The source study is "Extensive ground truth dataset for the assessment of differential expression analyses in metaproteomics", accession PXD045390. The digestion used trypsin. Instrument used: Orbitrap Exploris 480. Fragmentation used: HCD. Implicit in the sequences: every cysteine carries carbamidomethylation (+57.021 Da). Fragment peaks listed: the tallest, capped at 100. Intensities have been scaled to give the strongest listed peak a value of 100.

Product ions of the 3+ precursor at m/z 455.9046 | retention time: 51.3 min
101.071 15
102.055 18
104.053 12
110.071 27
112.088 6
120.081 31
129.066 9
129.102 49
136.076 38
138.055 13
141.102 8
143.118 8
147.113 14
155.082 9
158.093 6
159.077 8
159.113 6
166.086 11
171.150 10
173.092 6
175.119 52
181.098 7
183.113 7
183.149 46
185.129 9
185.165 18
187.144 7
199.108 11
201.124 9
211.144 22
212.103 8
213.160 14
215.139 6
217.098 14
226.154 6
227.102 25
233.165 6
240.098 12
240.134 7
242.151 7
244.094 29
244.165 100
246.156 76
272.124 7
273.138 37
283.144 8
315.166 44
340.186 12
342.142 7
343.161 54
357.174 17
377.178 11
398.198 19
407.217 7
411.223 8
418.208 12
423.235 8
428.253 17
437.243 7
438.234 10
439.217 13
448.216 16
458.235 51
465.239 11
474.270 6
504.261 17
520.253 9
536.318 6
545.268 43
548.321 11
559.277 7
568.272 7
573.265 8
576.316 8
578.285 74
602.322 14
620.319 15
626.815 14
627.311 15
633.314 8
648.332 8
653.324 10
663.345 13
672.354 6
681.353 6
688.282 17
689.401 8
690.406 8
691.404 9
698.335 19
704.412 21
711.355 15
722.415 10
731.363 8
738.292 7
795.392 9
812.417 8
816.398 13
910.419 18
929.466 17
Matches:
1. LPPELKDDPDAR: 99%
PTMs: none
Elemental formula: C59H96N16O21
Theoretical neutral mass: 1364.6936 Da
Backbone bonds with an ion: 10 of 11
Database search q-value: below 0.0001
Observed mass: 1364.692 Da
Identified fragments:
mz,ion
175.119,y(1) +R
246.156,y(2) +A
181.098,y(3)^2 +D
458.235,y(4) +P
573.265,y(5) +D
688.282,y(6) +D
816.398,y(7) +K
929.466,y(8) +L
465.239,y(8)^2
578.285,y(10)^2 +PE
626.815,y(11)^2 +P
418.208,y(11)^3
211.144,b(2) +LP
437.243,b(4) +PE
158.093,y(1)-NH3
183.149,a(2)
340.186,internal-PEL
698.335,internal-PELKDD
102.055,E immonium
112.088,R-NH3 immonium
627.311,y(11)^2 iso1